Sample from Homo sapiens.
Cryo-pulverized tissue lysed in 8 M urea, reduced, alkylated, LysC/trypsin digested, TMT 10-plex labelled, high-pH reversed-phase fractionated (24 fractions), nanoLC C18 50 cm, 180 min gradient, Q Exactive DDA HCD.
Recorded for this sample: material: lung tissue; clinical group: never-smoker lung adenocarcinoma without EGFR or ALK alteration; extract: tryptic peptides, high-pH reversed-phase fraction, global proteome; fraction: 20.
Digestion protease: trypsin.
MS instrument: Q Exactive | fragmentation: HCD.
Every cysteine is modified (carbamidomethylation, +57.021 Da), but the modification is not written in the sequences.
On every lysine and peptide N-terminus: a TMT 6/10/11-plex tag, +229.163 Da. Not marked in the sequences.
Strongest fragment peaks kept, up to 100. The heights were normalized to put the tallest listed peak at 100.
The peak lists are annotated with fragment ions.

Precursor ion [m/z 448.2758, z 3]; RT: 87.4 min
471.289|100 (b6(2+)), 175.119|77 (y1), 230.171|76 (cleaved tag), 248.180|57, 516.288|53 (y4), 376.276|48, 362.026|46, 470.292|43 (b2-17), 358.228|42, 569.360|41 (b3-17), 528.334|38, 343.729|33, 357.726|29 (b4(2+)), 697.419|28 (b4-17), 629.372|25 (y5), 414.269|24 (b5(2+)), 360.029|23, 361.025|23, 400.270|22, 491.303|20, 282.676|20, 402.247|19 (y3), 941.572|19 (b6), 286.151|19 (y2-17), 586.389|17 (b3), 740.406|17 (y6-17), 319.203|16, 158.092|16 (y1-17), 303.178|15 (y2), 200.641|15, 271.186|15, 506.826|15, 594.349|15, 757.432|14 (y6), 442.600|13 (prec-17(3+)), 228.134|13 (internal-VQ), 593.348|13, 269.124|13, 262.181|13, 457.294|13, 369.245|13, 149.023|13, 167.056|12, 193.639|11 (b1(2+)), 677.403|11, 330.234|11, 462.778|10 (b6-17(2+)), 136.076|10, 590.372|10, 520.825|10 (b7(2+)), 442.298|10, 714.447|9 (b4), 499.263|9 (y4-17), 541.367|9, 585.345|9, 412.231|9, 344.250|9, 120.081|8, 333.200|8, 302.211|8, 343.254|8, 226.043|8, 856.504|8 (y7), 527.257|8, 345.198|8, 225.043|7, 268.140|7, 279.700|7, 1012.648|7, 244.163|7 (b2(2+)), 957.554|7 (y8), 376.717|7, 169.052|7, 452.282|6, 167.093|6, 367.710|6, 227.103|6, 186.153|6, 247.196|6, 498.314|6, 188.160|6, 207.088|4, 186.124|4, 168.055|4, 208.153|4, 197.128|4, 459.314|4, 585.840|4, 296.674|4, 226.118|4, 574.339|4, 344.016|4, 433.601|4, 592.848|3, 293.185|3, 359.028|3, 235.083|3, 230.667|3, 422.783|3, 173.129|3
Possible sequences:
1. RTVQLNVQR (confident)
Error: +0.9 ppm | Matched intensity: 46% | Bonds covered: 8 of 8 | Protein match: Matrix-remodeling-associated protein 5 (MXRA5, Q9NR99) | Protein positions: 2133-2141 | Stretches of unproven order: none